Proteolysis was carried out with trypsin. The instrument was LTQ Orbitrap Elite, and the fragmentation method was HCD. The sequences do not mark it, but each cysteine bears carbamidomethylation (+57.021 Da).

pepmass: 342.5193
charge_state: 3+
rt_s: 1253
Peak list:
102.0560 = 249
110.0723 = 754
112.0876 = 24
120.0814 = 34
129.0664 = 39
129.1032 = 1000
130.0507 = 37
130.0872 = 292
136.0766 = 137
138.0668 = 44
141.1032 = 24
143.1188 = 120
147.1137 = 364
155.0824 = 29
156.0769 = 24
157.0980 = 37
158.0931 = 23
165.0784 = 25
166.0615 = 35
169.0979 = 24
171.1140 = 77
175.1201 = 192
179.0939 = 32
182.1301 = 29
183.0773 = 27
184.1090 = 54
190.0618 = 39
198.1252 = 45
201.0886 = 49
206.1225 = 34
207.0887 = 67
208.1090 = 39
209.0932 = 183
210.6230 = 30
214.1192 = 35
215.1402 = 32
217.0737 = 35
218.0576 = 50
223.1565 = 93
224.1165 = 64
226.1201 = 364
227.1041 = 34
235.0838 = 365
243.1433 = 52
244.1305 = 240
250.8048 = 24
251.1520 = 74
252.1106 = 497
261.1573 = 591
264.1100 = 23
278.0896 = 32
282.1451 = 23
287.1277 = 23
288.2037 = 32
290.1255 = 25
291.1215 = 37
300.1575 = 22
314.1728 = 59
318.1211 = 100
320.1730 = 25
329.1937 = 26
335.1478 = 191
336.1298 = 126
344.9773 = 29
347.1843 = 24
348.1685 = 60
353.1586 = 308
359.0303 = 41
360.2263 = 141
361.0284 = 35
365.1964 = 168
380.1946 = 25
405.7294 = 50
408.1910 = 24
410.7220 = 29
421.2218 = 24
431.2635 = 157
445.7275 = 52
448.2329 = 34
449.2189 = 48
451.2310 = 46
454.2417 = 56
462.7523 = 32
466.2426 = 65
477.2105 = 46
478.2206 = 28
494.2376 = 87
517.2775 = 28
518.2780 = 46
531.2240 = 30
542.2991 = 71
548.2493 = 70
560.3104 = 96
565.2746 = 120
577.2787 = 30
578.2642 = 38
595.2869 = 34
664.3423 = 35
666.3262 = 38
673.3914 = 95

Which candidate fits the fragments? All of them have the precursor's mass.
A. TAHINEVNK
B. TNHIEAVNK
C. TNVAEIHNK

The peptide is TNHIEAVNK (B).

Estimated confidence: 0.99
Annotated peaks: 102.0560 imm(E) | 110.0723 imm(H) | 129.1032 y1-H2O+ | 130.0872 y1-NH3+ | 147.1137 y1+ | 244.1305 y2-NH3+ | 261.1573 y2+ | 282.1451 EAV-H2O internal | 300.1575 EAV internal | 314.1728 IEA internal | 335.1478 b3-H2O+ | 336.1298 b3-NH3+ | 353.1586 b3+ | 360.2263 y3+ | 365.1964 NHI internal | 380.1946 HIE internal | 405.7294 y7++ | 431.2635 y4+ | 448.2329 b4-H2O+ | 449.2189 b4-NH3+ | 451.2310 HIEA internal | 454.2417 y8-NH3++ | 462.7523 y8++ | 466.2426 b4+ | 494.2376 NHIE internal | 542.2991 y5-H2O+ | 560.3104 y5+ | 577.2787 b5-H2O+ | 578.2642 b5-NH3+ | 595.2869 b5+ | 666.3262 b6+ | 673.3914 y6+